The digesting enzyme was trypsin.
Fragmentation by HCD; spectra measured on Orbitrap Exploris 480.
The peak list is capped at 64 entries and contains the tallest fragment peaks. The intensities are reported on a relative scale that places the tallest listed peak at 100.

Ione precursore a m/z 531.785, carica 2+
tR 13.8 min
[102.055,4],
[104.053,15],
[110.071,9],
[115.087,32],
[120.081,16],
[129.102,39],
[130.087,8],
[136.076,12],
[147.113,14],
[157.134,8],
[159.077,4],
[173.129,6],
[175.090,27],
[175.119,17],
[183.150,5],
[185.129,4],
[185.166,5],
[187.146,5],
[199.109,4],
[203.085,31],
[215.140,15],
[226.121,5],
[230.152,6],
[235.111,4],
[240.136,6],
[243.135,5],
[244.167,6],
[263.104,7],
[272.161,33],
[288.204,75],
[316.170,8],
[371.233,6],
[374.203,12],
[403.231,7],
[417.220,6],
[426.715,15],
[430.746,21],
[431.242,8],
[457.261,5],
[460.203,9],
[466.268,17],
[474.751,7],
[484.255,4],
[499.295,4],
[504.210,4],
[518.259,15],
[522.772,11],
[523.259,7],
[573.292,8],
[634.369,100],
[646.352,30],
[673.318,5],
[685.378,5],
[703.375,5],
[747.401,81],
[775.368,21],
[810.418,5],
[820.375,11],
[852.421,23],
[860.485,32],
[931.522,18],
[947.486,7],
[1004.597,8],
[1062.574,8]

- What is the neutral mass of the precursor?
  Taking the proton mass 1.00728 off the m/z and then multiplying by 2 gives 1061.555 Da.

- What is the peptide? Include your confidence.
  MAITKDDIR [99%]

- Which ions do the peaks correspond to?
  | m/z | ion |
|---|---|
| 175.119 | y1 +R |
| 288.204 | y2 +I |
| 403.231 | y3 +D |
| 518.259 | y4 +D |
| 646.352 | y5 +K |
| 747.401 | y6 +T |
| 374.203 | y6(2+) |
| 860.485 | y7 +I |
| 430.746 | y7(2+) |
| 931.522 | y8 +A |
| 466.268 | y8(2+) |
| 203.085 | b2 +MA |
| 316.170 | b3 +I |
| 417.220 | b4 +T |
| 775.368 | b7 +KDD |
| 457.261 | y8-18(2+) |
| 175.090 | a2 |
| 157.134 | internal AI-28 |
| 185.129 | internal AI |
| 187.146 | internal IT-28 |
| 215.140 | internal IT |
| 230.152 | internal TK |
| 460.203 | internal TKDD |
| 104.053 | imm(M) |

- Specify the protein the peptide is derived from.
  Large ribosomal subunit protein eL19 (rpl19e, Q6LXD5, Methanococcus maripaludis), residues 33 to 41.